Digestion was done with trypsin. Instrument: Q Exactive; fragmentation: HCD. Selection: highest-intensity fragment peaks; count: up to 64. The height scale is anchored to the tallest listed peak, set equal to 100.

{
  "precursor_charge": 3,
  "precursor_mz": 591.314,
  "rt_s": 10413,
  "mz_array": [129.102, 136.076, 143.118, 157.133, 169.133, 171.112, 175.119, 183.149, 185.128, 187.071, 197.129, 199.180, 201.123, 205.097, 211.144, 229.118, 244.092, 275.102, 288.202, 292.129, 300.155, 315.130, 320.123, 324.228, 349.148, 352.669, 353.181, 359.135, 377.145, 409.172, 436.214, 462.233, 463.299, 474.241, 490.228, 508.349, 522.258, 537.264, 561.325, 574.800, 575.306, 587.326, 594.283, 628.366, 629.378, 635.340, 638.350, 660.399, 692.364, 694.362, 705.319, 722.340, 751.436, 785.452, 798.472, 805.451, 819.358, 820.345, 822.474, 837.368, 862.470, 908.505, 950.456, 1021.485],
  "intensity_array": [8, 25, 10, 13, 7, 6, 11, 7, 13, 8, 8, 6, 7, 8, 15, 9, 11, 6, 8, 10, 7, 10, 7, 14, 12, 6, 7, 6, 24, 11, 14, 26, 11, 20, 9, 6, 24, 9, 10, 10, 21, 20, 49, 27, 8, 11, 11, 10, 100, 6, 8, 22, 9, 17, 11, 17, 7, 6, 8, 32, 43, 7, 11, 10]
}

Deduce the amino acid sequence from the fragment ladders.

Taking the precursor at m/z 591.314 with its charge of 3+, we get a neutral mass of 1770.920 Da.

y series | from C-terminus | start H2O + H+ (19.018):
y1 175.119: +156.101 = R
y? 436.214: +261.095 = a gap (could be C(+57.02) + T, or F + N, or M(+15.99) + N, in either order)
y? 537.264: +101.050 = T
y? 594.283: +57.019 = G
y? 722.340: +128.057 = Q
y? 837.368: +115.028 = D
y? 950.456: +113.088 = L/I
y? 1021.485: +71.029 = A
Remaining mass between the last y ion and MH+: 750.44 = an unassigned stretch

b ladder (N-terminus first), start = proton (1.007):
b? 187.071: +186.064 = a gap (could be W, or A + D, or E + G, in either order)
b? 315.130: +128.059 = Q
b? 638.350: +323.220 = an unassigned stretch
b? 751.436: +113.086 = L/I
b? 822.474: +71.038 = A

The steps fix [186.064 Da]Q[323.220 Da]LALDQGT[261.095 Da]R, where a mass stands for residues that they leave open. L stands for leucine or isoleucine, which have the same mass.

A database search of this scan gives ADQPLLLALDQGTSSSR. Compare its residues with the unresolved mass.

- AD: calculated 186.064, observed 186.064
- PLL: calculated 323.221, observed 323.220
- SSS: calculated 261.096, observed 261.095
The peptide's calculated mass is 1770.911 Da.

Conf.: 0.90
Ion assignments: 175.119 (y1); 187.071 (b2); 300.155 (int(ALD)); 315.130 (b3); 324.228 (int(PLL)); 352.669 (y7-H2O++); 436.214 (y4); 508.349 (int(PLLLA)); 537.264 (y5); 594.283 (y6); 638.350 (b6); 705.319 (y7-NH3); 722.340 (y7); 751.436 (b7); 805.451 (b8-NH3); 819.358 (y8-H2O); 820.345 (y8-NH3); 822.474 (b8); 837.368 (y8); 950.456 (y9); 1021.485 (y10)